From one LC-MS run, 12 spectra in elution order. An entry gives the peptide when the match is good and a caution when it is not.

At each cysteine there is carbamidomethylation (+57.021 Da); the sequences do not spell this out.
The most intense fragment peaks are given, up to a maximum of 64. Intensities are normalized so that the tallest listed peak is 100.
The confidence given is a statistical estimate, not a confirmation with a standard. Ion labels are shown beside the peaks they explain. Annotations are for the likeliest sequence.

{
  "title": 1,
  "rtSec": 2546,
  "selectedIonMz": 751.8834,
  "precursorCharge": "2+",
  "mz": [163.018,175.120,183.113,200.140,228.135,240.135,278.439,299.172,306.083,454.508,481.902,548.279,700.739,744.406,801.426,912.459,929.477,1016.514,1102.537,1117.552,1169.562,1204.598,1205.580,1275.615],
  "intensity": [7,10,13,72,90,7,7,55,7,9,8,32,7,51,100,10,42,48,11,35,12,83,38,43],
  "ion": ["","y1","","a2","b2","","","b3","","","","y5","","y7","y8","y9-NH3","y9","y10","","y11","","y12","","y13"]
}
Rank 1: NLASTSQGPVAQSSR - confident, 99%

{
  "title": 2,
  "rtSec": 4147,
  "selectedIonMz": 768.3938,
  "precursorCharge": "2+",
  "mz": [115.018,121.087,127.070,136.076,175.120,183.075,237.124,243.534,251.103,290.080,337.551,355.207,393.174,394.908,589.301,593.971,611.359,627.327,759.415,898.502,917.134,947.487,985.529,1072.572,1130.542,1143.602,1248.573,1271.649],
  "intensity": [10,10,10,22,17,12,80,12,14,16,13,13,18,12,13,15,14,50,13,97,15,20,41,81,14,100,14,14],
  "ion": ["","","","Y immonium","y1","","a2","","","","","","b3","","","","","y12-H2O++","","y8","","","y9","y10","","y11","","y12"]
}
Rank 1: TYQASSPDEVALVR - fairly confident, 90%

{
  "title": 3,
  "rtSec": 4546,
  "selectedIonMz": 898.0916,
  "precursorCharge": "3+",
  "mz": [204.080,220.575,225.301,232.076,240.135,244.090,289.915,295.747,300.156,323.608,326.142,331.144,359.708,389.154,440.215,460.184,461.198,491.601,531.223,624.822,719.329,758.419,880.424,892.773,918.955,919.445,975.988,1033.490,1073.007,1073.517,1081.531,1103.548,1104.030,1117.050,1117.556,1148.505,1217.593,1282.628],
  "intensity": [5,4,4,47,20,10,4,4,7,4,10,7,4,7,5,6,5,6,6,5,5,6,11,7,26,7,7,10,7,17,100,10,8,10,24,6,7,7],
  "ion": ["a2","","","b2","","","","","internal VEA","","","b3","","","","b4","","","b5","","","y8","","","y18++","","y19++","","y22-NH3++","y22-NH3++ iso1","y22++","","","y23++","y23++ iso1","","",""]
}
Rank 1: ACVEAPGGNPICSLHDQGAGGNGNVLK - fairly confident, 90%

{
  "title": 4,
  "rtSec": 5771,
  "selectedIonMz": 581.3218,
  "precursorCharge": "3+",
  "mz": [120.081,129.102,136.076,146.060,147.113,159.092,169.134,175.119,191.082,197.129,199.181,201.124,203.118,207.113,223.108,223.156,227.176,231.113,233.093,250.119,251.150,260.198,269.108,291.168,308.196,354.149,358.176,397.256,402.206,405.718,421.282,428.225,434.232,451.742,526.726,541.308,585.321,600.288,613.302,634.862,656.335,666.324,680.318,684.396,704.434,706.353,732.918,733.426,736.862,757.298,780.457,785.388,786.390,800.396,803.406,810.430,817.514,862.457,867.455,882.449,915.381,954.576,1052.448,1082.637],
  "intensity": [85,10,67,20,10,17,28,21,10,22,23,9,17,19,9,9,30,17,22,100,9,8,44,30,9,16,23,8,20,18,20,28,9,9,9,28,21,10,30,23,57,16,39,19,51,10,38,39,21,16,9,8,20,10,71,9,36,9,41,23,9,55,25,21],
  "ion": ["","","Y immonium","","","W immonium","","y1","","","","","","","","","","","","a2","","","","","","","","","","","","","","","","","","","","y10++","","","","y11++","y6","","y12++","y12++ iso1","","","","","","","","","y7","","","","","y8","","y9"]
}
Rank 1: NYPVWQHITLTTLR - confident, 99%

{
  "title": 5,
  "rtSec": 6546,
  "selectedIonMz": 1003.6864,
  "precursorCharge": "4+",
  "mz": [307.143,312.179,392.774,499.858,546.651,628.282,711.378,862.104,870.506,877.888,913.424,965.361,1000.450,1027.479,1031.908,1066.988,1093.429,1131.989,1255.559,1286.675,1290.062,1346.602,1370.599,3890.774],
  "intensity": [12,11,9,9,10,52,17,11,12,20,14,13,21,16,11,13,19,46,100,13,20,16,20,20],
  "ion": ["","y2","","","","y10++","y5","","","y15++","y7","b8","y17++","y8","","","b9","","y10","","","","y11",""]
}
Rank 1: GTMCMQQQQPMLSTQDFNMAAEIDPMNSDVYHHR - fairly confident, 90%

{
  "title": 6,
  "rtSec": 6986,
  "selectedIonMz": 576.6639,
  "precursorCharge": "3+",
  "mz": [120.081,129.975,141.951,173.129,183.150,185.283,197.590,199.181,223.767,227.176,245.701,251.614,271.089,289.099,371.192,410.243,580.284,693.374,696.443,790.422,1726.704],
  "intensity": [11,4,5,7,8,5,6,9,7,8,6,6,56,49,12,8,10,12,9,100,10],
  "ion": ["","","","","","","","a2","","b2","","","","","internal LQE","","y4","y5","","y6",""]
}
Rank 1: ILEVLQELPIQNYR - fairly confident, 90%

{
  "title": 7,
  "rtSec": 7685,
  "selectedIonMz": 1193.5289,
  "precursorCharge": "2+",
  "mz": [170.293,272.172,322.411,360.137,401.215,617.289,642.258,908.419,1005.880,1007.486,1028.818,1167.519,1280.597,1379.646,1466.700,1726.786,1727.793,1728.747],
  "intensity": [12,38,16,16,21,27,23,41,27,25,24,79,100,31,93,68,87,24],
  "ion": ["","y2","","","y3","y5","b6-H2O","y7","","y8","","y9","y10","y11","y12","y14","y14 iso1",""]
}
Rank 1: GDMDQIMESVLCVQYTDEPR - confident, 99%

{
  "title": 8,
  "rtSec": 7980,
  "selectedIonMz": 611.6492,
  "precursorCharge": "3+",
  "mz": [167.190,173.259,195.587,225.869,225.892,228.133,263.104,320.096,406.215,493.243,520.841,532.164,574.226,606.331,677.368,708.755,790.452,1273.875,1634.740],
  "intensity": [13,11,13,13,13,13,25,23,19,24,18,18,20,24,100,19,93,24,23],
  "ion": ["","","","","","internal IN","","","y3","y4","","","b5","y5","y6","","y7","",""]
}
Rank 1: GNCEIINELLAISMQK - fairly confident, 90%

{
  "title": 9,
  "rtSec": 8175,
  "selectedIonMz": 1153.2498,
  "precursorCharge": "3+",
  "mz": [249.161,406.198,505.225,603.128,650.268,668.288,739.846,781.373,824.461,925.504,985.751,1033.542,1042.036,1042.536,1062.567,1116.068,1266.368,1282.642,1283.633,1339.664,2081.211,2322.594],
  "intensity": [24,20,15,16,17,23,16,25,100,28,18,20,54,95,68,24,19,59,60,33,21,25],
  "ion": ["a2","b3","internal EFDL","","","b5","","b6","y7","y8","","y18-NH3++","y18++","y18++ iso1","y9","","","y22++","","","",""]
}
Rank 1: LYEFDLINGYFPTVNYTTMIHTPENPVIR - fairly confident, 90%

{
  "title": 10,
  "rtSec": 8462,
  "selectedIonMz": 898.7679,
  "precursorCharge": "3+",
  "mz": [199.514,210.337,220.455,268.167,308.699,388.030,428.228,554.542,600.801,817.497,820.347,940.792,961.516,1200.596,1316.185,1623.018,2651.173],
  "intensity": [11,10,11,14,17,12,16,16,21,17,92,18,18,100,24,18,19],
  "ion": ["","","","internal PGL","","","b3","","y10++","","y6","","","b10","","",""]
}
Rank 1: QWLIEQIDSSMYPGLIWENDEK - tentative, 60%

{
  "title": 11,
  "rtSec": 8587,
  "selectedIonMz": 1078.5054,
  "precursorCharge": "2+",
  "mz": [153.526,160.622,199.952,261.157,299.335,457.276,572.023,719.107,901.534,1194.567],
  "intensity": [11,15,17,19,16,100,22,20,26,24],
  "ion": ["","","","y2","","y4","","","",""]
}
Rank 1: DQMCLMVADMLEYVPVNK - tentative, 60%

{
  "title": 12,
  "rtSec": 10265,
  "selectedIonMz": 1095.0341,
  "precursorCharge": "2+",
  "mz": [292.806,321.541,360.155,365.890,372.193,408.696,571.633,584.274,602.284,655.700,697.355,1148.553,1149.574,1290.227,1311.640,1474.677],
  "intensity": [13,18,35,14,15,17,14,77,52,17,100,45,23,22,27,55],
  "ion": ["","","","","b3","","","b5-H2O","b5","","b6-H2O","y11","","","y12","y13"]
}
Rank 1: [Gln->pyro-Glu]-QIFETIYYGALEASCELAK - fairly confident, 90%

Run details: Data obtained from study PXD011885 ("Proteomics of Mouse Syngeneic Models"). Taxon: Mus musculus. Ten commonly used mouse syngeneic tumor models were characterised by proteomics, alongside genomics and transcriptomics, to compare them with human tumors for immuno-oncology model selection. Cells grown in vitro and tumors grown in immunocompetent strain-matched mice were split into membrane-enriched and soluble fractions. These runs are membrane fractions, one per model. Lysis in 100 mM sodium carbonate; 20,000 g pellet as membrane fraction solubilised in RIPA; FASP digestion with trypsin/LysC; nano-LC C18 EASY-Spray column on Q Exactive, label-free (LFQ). Experimental condition: strain: A20; tumor type: B cell lymphoma; extract: membrane-enriched fraction. Proteins were proteolysed with trypsin. The instrument in this experiment was Q Exactive; ions were fragmented by HCD.